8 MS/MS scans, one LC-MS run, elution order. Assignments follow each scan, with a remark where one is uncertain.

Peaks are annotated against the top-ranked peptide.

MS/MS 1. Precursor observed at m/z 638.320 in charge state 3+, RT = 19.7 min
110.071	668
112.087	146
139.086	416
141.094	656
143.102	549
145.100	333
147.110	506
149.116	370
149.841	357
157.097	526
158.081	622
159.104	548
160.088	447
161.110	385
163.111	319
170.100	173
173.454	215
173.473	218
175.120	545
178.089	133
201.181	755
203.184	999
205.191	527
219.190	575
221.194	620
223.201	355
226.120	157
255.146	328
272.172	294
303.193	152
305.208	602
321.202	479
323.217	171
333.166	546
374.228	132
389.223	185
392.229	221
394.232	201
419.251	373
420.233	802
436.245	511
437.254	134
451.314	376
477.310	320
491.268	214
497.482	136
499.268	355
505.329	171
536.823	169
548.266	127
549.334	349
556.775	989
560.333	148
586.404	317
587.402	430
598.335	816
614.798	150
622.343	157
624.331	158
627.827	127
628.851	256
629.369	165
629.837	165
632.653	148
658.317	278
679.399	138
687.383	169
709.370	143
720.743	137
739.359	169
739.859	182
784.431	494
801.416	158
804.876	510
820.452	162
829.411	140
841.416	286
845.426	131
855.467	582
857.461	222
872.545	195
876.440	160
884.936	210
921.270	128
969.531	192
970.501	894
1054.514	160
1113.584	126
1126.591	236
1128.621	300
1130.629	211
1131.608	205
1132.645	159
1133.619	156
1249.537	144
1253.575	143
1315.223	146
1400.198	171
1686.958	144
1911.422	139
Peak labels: 175.120 is y1 +R; 272.172 is y2 +P; 598.335 is y5 +PTQ; 841.416 is y7 +NE; 499.268 is y8^2 +R; 556.775 is y9^2 +N[Deamidated]; 739.359 is y12^2 +LHD; 436.245 is b1 +[iTRAQ8plex]-M; 549.334 is b2 +L; 801.416 is b4 +HD; 658.317 is b8^2; 255.146 is y2-17; 709.370 is y6-18; 548.266 is y9-17^2; 632.653 is prec-17^3; 110.071 is immonium H; 112.087 is immonium R-17; 739.859 is y12^2 isotope
Peptide: [iTRAQ8plex]-MLHDN[Deamidated]RNEPTQPR [confident, 98%]
Chemical formula: C72[13C]7H129N26[15N]O26S | Calculated monoisotopic mass: 1911.9528 Da | Matched intensity: 21% | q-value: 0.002

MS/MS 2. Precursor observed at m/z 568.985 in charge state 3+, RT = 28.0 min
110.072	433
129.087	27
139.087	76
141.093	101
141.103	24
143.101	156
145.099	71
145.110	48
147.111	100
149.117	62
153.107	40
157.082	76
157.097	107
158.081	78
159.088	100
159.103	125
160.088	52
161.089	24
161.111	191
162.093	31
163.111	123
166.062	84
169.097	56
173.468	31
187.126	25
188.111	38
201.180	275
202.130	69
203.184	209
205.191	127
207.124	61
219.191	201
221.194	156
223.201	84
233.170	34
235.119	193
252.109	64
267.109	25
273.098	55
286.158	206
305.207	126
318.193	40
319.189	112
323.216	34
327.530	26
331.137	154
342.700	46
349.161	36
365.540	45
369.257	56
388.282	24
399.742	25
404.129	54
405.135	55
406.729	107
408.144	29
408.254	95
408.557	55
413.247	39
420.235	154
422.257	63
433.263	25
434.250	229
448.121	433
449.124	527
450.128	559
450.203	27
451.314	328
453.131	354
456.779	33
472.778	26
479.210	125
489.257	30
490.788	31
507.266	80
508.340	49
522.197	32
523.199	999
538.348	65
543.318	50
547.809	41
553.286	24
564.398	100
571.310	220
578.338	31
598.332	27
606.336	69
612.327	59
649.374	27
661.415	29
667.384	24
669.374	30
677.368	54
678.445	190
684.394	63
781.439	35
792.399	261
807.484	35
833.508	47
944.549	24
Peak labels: 451.314 is y1 +K[iTRAQ8plex]; 564.398 is y2 +L; 678.445 is y3 +N; 408.254 is y4^2 +H; 456.779 is y5^2 +P; 420.235 is b1 +[iTRAQ8plex]-D; 507.266 is b2 +S; 606.336 is b3 +V; 677.368 is b4 +A; 792.399 is b5 +D; 661.415 is y3-17; 399.742 is y4-17^2; 489.257 is b2-18; 578.338 is a3; 649.374 is a4; 110.072 is immonium H
Peptide: [iTRAQ8plex]-DSVADPHNLK[iTRAQ8plex] isolated at M+1 [confident, 99%]
Chemical formula: C60[13C]14H122N20[15N]2O23 | Calculated monoisotopic mass: 1702.9464 Da | Matched intensity: 18% | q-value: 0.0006

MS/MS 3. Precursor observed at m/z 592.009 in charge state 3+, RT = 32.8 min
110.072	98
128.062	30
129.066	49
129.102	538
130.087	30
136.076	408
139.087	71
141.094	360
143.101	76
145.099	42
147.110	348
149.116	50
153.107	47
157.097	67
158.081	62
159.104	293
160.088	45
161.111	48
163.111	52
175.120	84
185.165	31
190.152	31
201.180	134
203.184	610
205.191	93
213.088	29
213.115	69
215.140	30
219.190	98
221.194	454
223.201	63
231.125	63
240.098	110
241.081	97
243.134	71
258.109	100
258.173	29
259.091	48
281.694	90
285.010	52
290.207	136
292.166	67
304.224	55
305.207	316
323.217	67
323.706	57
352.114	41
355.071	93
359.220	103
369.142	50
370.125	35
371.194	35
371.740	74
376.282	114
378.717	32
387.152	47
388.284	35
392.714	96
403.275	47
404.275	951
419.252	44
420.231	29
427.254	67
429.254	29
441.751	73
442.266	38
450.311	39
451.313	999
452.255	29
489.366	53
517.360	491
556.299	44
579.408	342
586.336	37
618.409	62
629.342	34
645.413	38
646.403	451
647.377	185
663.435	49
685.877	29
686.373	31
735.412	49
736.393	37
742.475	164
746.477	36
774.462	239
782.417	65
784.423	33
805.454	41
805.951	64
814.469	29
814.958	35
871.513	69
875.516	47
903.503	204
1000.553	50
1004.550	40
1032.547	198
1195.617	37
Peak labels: -
Peptide: unidentified

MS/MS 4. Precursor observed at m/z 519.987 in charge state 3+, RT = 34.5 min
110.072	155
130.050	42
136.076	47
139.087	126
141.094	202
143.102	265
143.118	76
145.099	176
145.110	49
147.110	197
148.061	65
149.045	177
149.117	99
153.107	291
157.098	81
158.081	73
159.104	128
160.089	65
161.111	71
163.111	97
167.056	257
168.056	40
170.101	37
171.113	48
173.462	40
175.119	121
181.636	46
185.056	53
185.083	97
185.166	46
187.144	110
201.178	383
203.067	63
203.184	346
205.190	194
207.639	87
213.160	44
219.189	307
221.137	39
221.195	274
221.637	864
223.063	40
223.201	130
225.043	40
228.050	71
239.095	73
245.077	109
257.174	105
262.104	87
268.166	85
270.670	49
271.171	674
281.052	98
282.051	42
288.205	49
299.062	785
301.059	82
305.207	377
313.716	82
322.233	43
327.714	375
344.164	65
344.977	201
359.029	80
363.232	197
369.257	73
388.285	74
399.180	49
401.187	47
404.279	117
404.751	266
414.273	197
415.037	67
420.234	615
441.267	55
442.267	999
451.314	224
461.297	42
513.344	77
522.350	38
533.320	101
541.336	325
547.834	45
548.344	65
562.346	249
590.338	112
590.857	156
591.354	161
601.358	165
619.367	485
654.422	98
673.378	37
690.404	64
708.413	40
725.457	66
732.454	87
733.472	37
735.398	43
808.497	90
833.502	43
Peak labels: 451.314 is y1 +K[iTRAQ8plex]; 562.346 is y2 +E[Dehydrated]; 619.367 is y3 +G; 732.454 is y4 +L; 833.502 is y5 +T; 442.267 is b1 +[iTRAQ8plex]-H; 221.637 is b1^2; 541.336 is b2 +V; 271.171 is b2^2; 654.422 is b3 +L; 327.714 is b3^2; 725.457 is b4 +A; 363.232 is b4^2; 601.358 is y3-18; 808.497 is b5-18; 404.751 is b5-18^2; 414.273 is a1; 513.344 is a2; 110.072 is immonium H
Peptide: [iTRAQ8plex]-HVLATLGE[Dehydrated]K[iTRAQ8plex] [probable, 90%]
Chemical formula: C57[13C]14H120N18[15N]2O18 | Calculated monoisotopic mass: 1556.9500 Da | Matched intensity: 37%

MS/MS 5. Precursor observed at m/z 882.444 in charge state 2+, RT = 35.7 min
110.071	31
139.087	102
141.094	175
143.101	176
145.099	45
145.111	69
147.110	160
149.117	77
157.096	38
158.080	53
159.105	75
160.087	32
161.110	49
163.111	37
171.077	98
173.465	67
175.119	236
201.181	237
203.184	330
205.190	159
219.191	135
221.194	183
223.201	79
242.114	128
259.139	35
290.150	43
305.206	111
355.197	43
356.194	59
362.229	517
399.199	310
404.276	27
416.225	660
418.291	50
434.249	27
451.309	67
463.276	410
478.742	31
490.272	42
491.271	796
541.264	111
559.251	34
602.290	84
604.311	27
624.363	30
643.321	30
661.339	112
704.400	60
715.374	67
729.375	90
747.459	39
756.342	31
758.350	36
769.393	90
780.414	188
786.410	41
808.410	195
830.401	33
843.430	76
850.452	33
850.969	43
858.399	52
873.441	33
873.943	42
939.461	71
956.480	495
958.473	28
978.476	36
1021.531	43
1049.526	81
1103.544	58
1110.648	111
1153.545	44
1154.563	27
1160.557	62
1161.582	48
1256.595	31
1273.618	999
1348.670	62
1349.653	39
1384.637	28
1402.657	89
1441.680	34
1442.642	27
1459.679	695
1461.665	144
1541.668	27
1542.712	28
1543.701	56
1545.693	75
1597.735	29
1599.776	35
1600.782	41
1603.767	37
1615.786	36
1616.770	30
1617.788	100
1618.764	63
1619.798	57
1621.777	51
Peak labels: 175.119 is y1 +R; 416.225 is y4 +P[Oxidation]GA; 602.290 is y6 +GE; 715.374 is y7 +L; 786.410 is y8 +A; 843.430 is y9 +G; 956.480 is y10 +P[Oxidation]; 478.742 is y10^2; 1103.544 is y11 +F; 1160.557 is y12 +G; 1273.618 is y13 +P[Oxidation]; 1402.657 is y14 +E; 362.229 is b1 +[iTRAQ8plex]-G; 491.271 is b2 +E; 661.339 is b4 +P[Oxidation]G; 808.410 is b5 +F; 978.476 is b7 +P[Oxidation]G; 1049.526 is b8 +A; 1348.670 is b11 +LGE; 399.199 is y4-17; 769.393 is y8-17; 939.461 is y10-17; 1256.595 is y13-17; 1384.637 is y14-18; 463.276 is a2; 780.414 is a5; 873.441 is prec-18^2; 873.943 is prec-17^2; 171.077 is internal P[Oxidation]G; 242.114 is internal P[Oxidation]GA; 355.197 is internal P[Oxidation]GAL; 541.264 is internal P[Oxidation]GALGE; 559.251 is internal P[Oxidation]GFP[Oxidation]GA
Peptide: [iTRAQ8plex]-GEP[Oxidation]GFP[Oxidation]GALGEP[Oxidation]GAR [likely, 75%]

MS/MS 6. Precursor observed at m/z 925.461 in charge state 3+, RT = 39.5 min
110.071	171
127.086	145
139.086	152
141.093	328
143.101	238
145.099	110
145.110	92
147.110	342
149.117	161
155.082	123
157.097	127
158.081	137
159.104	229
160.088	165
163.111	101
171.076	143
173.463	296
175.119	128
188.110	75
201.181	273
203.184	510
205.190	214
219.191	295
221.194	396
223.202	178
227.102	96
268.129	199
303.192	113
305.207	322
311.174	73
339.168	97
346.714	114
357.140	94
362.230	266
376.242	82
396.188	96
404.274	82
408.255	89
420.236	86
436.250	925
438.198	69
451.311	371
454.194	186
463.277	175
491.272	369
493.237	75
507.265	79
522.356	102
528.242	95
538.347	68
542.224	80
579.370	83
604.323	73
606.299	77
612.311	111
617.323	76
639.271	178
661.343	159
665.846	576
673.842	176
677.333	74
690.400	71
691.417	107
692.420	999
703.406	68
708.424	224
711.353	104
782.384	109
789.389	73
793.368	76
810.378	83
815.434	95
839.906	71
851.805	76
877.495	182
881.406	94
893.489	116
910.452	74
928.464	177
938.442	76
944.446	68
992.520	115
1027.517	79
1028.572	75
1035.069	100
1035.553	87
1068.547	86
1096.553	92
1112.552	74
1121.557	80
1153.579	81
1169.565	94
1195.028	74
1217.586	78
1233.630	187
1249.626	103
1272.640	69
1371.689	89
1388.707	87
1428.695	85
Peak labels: 451.311 is y1 +K[iTRAQ8plex]; 522.356 is y2 +A; 579.370 is y3 +G; 692.420 is y4 +P[Oxidation]; 346.714 is y4^2; 877.495 is y6 +GQ; 992.520 is y7 +D; 1233.630 is y10 +P[Oxidation]GA; 617.323 is y10^2; 673.842 is y11^2 +P[Oxidation]; 839.906 is y15^2; 362.230 is b1 +[iTRAQ8plex]-G; 491.272 is b2 +E; 604.323 is b3 +P[Oxidation]; 661.343 is b4 +G; 928.464 is b7 +PP[Oxidation]G; 1096.553 is b9 +PA; 1153.579 is b10 +G; 1371.689 is b12 +FA; 1428.695 is b13 +G; 910.452 is b7-18; 463.277 is a2; 268.129 is internal P[Oxidation]GP; 357.140 is internal P[Oxidation]GAD; 396.188 is internal P[Oxidation]GPAG; 438.198 is internal P[Oxidation]GPP[Oxidation]G; 493.237 is internal PP[Oxidation]GPAG
Peptide: [iTRAQ8plex]-GEP[Oxidation]GPP[Oxidation]GPAGFAGP[Oxidation]P[Oxidation]GADGQP[Oxidation]GAK[iTRAQ8plex] [likely, 65%]

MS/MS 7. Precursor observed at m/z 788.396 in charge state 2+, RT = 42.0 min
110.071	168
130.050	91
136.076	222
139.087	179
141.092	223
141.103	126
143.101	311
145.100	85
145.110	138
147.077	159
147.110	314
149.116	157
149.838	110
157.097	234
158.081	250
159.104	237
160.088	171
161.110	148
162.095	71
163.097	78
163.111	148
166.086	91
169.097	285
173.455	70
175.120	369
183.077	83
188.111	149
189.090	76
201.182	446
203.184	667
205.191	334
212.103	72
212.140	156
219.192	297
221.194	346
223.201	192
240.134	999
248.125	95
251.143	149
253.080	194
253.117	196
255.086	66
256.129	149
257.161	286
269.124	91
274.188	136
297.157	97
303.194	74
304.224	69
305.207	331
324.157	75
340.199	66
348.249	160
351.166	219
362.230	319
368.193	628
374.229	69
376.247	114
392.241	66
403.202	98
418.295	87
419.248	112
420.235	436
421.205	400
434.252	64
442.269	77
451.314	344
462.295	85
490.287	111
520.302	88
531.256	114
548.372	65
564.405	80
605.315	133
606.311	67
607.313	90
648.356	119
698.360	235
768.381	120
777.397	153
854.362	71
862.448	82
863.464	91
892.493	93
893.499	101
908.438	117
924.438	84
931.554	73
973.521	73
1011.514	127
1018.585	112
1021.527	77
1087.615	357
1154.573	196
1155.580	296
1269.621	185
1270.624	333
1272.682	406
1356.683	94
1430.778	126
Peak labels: 175.120 is y1 +R; 274.188 is y2 +V; 1154.573 is y10; 257.161 is y2-17; 136.076 is immonium Y; 1155.580 is y10 isotope
Peptide: [iTRAQ8plex]-DYESASLTEVR isolated at M+2 [possible, 60%]

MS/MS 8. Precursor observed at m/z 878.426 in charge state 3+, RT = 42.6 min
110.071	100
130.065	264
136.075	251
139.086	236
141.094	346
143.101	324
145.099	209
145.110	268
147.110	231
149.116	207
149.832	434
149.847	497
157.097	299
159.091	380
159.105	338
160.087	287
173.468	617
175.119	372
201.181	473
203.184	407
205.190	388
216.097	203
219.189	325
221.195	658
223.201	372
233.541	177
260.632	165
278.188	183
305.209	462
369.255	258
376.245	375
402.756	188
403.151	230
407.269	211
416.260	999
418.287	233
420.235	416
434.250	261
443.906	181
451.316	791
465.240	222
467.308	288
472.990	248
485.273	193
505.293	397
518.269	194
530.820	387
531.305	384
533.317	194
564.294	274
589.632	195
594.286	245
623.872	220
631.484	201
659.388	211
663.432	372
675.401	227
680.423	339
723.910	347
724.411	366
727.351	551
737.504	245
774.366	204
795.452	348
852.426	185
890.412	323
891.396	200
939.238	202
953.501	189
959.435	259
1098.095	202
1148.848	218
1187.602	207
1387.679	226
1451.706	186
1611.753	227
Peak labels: 451.316 is y1 +K[iTRAQ8plex]; 680.423 is y3 +TQ; 795.452 is y4 +D; 953.501 is y6 +GT; 420.235 is b1 +[iTRAQ8plex]-D; 564.294 is b3 +SG; 727.351 is b4 +Y; 890.412 is b5 +Y; 959.435 is b6-18; 136.075 is immonium Y; 305.209 is intact tag
Peptide: [iTRAQ8plex]-DSGYYSLTAEN[Deamidated]SSGTDTQK[iTRAQ8plex] [possible, 55%]; else [iTRAQ8plex]-DSGYYSLTAENSSGTDTQK[iTRAQ8plex] isolated at M+1 [unlikely, 30%]

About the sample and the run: The sample was obtained from Sus scrofa domesticus. Sample conditions: run type: fraction series; strain: Duroc x Landrace x Large White crossbred; material: longissimus dorsi skeletal muscle; multiplexed diets: control (1.31% lysine), lysine deficiency (0.83% lysine), lysine rescue, pooled reference; fraction: 8. Cleaved with trypsin. The fragmentation method was HCD, and the measurements were made on Orbitrap Fusion.